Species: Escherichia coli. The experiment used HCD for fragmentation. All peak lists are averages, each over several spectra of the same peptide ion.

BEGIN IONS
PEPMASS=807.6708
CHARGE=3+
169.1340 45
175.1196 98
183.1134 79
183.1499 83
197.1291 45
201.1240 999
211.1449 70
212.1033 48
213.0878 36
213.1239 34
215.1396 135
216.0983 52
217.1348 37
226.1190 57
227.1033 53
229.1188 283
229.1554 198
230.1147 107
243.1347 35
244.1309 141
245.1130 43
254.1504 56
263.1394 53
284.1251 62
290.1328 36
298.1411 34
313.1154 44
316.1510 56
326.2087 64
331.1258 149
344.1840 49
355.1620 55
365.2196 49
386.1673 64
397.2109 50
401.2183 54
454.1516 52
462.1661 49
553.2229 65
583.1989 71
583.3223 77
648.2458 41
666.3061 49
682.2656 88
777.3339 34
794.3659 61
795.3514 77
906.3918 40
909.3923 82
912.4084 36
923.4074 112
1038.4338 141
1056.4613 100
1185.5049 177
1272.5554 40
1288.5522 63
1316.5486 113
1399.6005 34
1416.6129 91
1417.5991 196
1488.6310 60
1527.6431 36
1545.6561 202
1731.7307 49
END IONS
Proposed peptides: {"DLSGADMWGATMFDQLVC[Glutathione]R": "near certain"}
PTMs: glutathionylation on C18 | Calculated monoisotopic mass: 2419.9905 Da | Bonds covered: 14 of 18 | Protein's organism: Escherichia coli
Annotation: 175.1196: y_1 +R, 583.1989: y_2 +C[Glutathione], 682.2656: y_3 +V, 795.3514: y_4 +L, 923.4074: y_5 +Q, 1038.4338: y_6 +D, 1185.5049: y_7 +F, 1316.5486: y_8 +M, 1417.5991: y_9 +T, 1488.6310: y_10 +A, 1545.6561: y_11 +G, 1731.7307: y_12 +W, 229.1188: b_2 +DL, 316.1510: b_3 +S, 777.3339: y_4-H2O, 1527.6431: y_11-H2O, 298.1411: b_3-H2O, 355.1620: b_4-H2O, 201.1240: a_2, 212.1033: int. GAT-H2O, 216.0983: int. SGA, 230.1147: int. GAT, 331.1258: int. SGAD